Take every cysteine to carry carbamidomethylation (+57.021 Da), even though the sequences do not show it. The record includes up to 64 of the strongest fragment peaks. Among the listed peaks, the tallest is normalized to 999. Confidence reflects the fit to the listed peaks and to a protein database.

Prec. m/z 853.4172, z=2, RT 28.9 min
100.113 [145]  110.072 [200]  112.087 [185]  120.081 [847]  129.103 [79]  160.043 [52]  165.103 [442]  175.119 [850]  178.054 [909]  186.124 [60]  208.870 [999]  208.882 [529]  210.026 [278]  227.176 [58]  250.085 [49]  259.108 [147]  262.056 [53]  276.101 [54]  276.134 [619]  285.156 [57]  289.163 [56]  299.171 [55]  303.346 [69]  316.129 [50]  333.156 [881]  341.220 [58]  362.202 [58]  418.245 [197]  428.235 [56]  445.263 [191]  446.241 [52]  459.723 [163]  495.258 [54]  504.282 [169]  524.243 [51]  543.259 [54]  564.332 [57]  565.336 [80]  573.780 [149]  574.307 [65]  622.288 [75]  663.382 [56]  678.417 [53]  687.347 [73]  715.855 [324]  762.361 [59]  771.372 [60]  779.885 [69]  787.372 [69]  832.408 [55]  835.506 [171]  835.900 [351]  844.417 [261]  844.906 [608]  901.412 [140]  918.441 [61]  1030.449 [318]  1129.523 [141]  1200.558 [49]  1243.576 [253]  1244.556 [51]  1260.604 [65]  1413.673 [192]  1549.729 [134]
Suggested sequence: FQGINVENTEENRR
Posterior probability: 0.99
Mass error: +1.1 ppm
Intensity explained: 56%
Bonds covered: 10 of 13
Measured neutral mass: 1704.820 Da
Residues the ladder does not order: N8-E10, N12-R13
Identified fragments:
* 175.119 = y1
* 445.263 = y3
* 574.307 = y4
* 918.441 = y7
* 459.723 = y7++
* 524.243 = y8++
* 573.780 = y9++
* 1260.604 = y10
* 687.347 = y11++
* 715.855 = y12++
* 779.885 = y13++
* 276.134 = b2
* 333.156 = b3
* 446.241 = b4
* 787.372 = y6-NH3
* 901.412 = y7-NH3
* 1030.449 = y8-NH3
* 1129.523 = y9-NH3
* 622.288 = y10-NH3++
* 1413.673 = y12-NH3
* 259.108 = b2-NH3
* 316.129 = b3-NH3
* 428.235 = b4-H2O
* 543.259 = b5-NH3
* 771.372 = b7-NH3
* 1244.556 = b11-NH3
* 418.245 = a4
* 844.417 = precursor-H2O++
* 844.906 = precursor-NH3++
* 285.156 = internal-GIN
* 299.171 = internal-QGI
* 112.087 = imm R-NH3
* 120.081 = imm F

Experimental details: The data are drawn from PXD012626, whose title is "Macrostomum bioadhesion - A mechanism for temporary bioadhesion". This one is from Macrostomum lignano. Sample conditions: strain: DV1; material: tail tissue; extract: deglycosylated. Protein cleavage by trypsin. Precursors were fragmented using HCD; instrument: Q Exactive.